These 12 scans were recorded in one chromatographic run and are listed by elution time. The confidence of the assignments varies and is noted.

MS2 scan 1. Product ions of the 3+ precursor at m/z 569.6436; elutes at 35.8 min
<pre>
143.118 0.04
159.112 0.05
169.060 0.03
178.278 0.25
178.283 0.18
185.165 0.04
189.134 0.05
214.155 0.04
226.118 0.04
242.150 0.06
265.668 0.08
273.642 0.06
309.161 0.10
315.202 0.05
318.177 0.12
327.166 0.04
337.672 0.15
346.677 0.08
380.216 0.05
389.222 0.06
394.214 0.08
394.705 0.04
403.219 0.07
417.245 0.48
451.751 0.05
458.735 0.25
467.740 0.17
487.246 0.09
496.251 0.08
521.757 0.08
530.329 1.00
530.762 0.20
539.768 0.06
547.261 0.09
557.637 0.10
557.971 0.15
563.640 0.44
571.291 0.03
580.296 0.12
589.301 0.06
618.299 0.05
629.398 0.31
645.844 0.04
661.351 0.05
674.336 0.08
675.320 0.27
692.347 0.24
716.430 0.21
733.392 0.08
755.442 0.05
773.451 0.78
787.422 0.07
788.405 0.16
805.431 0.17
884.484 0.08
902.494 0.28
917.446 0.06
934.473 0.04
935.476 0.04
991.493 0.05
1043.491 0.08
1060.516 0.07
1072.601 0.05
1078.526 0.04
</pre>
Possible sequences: no reliable match

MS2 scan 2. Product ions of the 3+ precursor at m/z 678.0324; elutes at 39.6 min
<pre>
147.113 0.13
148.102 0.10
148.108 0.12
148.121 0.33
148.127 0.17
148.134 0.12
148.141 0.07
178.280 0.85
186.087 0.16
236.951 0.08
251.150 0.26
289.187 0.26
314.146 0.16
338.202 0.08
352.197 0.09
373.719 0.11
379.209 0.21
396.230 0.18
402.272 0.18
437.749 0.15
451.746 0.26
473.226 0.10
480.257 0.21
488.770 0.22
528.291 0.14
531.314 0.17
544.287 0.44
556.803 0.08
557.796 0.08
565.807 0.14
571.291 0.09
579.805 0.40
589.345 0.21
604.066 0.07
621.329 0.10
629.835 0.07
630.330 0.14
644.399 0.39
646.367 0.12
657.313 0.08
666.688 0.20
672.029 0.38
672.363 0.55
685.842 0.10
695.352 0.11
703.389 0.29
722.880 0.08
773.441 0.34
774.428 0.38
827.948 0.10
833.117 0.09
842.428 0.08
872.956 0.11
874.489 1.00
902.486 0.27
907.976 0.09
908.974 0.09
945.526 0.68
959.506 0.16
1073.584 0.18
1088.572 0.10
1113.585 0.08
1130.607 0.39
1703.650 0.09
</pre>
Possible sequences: no confident match

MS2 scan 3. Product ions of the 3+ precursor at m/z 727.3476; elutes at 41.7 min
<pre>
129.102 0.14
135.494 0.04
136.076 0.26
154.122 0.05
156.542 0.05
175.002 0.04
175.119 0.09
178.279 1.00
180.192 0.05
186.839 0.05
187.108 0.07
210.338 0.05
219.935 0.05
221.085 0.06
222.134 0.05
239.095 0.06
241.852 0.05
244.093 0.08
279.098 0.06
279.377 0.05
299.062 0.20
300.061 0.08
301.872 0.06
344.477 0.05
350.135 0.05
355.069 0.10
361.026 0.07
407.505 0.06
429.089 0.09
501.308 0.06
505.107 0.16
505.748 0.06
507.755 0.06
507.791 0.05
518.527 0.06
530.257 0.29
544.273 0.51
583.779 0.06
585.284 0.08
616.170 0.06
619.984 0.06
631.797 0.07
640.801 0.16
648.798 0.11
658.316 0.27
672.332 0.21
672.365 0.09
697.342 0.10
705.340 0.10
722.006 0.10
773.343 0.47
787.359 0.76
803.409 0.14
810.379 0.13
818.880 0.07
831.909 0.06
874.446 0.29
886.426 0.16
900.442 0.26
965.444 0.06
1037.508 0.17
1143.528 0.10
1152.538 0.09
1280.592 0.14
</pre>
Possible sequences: no peptide assigned

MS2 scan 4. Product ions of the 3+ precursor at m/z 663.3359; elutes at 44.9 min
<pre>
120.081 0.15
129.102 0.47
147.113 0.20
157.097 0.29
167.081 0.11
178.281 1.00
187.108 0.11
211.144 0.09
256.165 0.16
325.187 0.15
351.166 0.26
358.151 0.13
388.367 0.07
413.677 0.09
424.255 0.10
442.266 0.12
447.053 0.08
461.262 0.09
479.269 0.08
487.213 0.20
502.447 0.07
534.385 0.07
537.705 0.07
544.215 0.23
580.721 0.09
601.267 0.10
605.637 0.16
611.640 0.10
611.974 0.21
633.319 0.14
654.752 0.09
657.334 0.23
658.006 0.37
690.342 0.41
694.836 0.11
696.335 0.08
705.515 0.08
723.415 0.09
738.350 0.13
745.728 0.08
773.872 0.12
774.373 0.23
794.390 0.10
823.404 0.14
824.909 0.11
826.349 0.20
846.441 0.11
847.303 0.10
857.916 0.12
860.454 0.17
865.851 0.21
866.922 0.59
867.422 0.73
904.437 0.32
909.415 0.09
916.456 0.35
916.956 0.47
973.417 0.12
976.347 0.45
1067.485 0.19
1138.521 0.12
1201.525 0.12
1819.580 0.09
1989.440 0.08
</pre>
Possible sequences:
#1 GVVSVASHIAGTDMQQM[Oxidation]IK (55%)
#2 GVVSVASHIAGTDM[Oxidation]QQMIK (45%)
Localization is not certain.
Organism: Bacillus subtilis
Peaks accounted for, taking the likeliest candidate: y1 +K 147.113; y6 794.390; y7 +D 909.415; y9 +GT 1067.485; y10 +A 1138.521; y12 2+ +HI 694.836; y13 2+ +S 738.350; y14 2+ +A 773.872; y15 2+ +V 823.404; y16 2+ +S 866.922; y17 2+ +V 916.456; b2 +GV 157.097; b3 +V 256.165; b5 +SV 442.266; b10 2+ 461.262; y16-H2O 2+ 857.916; b4-H2O 325.187; b5-H2O 424.255; a2 129.102; parent-H2O 3+ 657.334; y14 2+ 13C 774.373; y16 2+ 13C 867.422; y17 2+ 13C 916.956

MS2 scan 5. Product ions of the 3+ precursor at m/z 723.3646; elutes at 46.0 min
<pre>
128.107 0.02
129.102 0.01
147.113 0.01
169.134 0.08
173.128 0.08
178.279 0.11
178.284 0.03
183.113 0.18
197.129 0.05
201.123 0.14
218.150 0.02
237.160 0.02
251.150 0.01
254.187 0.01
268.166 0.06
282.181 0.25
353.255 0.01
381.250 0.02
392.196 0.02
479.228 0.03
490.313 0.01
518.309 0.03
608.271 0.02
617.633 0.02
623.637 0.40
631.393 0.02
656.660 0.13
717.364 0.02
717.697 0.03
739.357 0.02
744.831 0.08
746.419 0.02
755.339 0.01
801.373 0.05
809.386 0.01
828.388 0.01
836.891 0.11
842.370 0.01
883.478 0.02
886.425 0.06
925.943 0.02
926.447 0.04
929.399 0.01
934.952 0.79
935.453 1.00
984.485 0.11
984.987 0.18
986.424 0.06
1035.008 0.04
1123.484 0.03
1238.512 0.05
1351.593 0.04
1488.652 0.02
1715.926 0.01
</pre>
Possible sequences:
#1 VTVPVAIHLDHGSSFESC[+71.0371]AK (90%)
Organism: Bacillus subtilis
Peaks accounted for: y1 +K 147.113; y2 +A 218.150; y3 +C[+71.0371] 392.196; y4 +S 479.228; y5 +E 608.271; y6 +F 755.339; y7 +S 842.370; y8 +S 929.399; y9 +G 986.424; y10 +H 1123.484; y11 +D 1238.512; y12 +L 1351.593; y13 +H 1488.652; y13 2+ 744.831; y14 2+ +I 801.373; y15 2+ +A 836.891; y16 2+ +V 886.425; y17 2+ +P 934.952; y17 3+ 623.637; y18 2+ +V 984.485; y18 3+ 656.660; y19 2+ +T 1035.008; b2 +VT 201.123; y1-H2O 129.102; y17-H2O 2+ 925.943; y17-NH3 2+ 926.447; b2-H2O 183.113; b3-H2O 282.181; a2 173.128; parent-H2O 3+ 717.364; int VP-CO 169.134; int VP 197.129; int IH 251.150; int PVA 268.166; int PVAI 381.250; int PVAIH 518.309; int PVAIHL 631.393; parent-H2O 3+ 13C 717.697; y17 2+ 13C 935.453; y18 2+ 13C 984.987

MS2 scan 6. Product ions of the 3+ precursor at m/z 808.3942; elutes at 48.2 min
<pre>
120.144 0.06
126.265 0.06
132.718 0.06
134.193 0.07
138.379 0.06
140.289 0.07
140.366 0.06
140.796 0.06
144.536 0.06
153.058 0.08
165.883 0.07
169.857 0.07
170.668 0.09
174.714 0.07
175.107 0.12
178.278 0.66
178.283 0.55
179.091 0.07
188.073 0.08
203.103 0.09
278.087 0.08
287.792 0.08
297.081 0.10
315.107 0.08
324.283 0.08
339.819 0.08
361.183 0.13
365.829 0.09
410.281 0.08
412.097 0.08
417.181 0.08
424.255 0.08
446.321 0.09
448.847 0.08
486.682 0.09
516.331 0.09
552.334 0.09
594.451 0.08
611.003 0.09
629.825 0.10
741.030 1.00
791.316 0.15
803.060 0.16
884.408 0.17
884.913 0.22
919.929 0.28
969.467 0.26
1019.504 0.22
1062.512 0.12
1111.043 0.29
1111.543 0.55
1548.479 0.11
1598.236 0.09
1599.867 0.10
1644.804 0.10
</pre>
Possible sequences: no confident match

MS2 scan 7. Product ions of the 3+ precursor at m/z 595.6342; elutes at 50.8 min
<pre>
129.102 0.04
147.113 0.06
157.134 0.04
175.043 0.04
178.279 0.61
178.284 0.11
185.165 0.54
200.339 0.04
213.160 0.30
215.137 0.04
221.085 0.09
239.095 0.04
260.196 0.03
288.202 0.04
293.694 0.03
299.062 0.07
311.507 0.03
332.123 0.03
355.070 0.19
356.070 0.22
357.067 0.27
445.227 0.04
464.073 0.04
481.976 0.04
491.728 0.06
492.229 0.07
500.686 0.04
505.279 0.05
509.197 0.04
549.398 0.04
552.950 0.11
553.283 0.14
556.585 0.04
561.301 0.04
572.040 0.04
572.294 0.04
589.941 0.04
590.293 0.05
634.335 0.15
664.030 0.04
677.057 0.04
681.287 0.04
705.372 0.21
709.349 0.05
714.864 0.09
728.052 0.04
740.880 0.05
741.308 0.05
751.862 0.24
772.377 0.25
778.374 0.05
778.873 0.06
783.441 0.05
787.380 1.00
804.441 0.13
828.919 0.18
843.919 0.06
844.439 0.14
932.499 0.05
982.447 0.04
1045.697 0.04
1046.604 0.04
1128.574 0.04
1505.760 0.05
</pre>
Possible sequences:
#1 GAIDDKGPTM[Oxidation]AAFYALK (90%)
PTMs: oxidation on M10; Calculated monoisotopic mass: 1783.8815 Da; Mass error: -0.4 ppm; Backbone bonds with an ion: 7 of 16; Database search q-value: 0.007; Organism: Bacillus subtilis; Order taken from the database: G1-A2, D5-G7, P8-M10, A11-A15
Peaks accounted for: y1 +K 147.113; y2 +L 260.196; y7 783.441; y10 +PTM[Oxidation] 1128.574; y13 2+ +DKG 714.864; y14 2+ +D 772.377; y15 2+ +I 828.919; y15 3+ 552.950; y1-H2O 129.102; y15 3+ 13C 553.283

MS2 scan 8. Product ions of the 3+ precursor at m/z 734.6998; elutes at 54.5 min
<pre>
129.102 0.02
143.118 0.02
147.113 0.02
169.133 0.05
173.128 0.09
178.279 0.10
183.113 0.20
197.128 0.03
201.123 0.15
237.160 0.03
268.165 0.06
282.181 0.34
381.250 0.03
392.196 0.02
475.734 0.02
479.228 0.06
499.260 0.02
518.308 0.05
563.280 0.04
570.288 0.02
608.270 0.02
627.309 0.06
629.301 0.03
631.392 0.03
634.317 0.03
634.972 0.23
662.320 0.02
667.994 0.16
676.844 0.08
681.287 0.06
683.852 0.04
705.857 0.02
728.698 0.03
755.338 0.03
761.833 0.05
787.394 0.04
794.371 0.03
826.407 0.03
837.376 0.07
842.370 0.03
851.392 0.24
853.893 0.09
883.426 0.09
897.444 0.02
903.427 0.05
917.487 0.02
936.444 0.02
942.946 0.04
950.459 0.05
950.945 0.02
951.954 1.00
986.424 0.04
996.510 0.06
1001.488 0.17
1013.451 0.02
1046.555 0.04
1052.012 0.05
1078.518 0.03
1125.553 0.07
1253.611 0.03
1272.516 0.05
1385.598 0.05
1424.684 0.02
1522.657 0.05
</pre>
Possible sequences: unidentified

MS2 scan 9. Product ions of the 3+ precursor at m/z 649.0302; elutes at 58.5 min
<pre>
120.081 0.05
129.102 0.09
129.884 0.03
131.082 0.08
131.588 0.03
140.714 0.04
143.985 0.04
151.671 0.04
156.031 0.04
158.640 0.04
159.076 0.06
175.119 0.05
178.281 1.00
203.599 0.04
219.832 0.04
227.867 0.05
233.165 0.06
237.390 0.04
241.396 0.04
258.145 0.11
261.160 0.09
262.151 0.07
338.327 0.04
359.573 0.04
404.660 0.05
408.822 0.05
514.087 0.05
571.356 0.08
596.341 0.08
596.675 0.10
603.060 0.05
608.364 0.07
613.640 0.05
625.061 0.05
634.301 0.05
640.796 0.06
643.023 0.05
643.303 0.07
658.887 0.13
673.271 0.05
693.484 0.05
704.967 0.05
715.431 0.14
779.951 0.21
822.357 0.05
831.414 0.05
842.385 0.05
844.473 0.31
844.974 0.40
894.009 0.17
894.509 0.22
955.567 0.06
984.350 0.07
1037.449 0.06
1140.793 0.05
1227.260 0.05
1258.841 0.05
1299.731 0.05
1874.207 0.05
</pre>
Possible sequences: no reliable match

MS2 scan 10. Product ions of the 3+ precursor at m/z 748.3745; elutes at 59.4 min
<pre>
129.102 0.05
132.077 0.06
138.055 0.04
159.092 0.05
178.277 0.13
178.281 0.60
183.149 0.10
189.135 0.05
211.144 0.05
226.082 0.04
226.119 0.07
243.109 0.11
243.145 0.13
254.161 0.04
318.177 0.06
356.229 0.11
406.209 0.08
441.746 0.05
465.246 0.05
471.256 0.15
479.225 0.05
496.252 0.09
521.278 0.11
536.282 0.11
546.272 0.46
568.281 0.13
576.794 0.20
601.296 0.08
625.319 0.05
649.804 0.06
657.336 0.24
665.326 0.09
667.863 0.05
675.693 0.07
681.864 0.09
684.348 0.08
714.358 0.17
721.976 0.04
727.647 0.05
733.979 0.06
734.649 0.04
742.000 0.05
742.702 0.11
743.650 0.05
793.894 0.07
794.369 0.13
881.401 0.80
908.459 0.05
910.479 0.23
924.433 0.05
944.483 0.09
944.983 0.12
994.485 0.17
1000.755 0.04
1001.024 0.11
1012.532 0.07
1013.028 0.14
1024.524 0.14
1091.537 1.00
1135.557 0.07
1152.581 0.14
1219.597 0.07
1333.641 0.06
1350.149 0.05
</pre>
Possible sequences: unidentified

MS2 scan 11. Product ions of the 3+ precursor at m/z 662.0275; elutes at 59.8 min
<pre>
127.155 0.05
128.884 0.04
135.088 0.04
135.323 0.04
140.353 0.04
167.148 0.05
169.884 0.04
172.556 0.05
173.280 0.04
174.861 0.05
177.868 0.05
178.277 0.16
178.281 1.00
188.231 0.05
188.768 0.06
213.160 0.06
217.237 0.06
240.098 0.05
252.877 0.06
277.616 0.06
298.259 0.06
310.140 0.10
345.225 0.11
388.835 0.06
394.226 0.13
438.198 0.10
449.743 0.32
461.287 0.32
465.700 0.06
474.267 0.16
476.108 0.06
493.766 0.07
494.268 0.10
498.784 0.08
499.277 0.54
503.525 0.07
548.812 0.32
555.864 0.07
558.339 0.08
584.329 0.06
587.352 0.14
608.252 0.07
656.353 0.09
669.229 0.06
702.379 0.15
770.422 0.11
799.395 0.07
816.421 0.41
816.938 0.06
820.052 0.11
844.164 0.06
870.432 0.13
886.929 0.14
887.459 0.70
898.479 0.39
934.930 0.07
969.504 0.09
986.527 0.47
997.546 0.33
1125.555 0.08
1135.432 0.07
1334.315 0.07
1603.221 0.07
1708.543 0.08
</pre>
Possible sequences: no peptide assigned
A peptide near this m/z would explain some peaks: HPLLPPDQVVANDIELGR (3+, m/z 661.69): y3 345.225; b4 461.287; y4 474.267; b5 558.339; y5 587.352; y6 702.379; b7 770.422; y7 816.421; y8 887.459; b8 898.479; y9 986.527; b9 997.546

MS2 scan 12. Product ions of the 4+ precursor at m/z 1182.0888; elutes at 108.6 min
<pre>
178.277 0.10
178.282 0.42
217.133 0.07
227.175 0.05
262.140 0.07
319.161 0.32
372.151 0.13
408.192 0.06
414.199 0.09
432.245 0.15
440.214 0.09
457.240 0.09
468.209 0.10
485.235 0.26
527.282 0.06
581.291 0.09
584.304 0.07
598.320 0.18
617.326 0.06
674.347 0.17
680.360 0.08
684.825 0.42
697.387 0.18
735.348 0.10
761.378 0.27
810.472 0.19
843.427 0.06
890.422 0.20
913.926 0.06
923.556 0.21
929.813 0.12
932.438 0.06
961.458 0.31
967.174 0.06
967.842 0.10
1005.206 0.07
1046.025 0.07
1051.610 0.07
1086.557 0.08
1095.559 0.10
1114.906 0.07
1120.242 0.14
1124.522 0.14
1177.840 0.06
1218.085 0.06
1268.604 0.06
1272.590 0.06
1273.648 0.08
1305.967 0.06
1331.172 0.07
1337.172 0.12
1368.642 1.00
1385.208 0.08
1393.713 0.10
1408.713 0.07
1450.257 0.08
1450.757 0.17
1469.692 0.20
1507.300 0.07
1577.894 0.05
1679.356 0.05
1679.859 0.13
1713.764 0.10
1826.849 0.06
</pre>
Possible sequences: unidentified

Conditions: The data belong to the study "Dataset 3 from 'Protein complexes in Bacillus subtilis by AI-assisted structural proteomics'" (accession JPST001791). The sample originates from Bacillus subtilis subsp. subtilis str. 168. In-cell crosslinking mass spectrometry with the cleavable crosslinker DSSO was used to map protein-protein interactions in Bacillus subtilis. For this dataset the soluble proteome of crosslinked cells was separated by protein size exclusion chromatography into pools, each digested, with crosslinked peptides enriched and fractionated by cation exchange and peptide size exclusion chromatography before LC-MS; results were used to validate AlphaFold-Multimer models. Conditions of this sample: strain: 168; material: cells, soluble proteome; treatment: in-cell crosslinking with DSSO; extract: crosslinked peptides enriched by cation exchange and size exclusion chromatography. Proteolysis was carried out with trypsin. These spectra were measured on Orbitrap Fusion Lumos.